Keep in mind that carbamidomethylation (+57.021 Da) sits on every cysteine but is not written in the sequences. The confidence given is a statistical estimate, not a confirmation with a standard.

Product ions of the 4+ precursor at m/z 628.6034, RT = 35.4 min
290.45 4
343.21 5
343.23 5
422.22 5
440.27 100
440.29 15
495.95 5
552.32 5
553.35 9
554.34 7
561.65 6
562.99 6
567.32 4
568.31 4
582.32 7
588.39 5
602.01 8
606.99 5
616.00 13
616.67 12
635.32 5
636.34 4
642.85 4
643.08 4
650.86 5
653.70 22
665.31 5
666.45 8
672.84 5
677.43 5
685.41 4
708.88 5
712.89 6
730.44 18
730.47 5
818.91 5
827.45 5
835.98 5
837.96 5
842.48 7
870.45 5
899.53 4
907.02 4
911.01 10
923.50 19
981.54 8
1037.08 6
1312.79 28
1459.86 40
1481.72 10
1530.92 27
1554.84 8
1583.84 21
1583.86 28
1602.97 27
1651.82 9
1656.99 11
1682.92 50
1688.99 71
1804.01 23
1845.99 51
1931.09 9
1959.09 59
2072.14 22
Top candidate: not identified

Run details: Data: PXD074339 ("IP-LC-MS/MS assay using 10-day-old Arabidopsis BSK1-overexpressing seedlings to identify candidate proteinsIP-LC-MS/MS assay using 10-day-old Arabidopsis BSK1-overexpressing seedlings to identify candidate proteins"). Sample origin: Arabidopsis thaliana. Experimental condition: material: seedlings; time: 10 days; extract: anti-GFP immunoprecipitation. The proteins had been digested by trypsin. Mass spectrometer timsTOF Pro, fragmentation CID.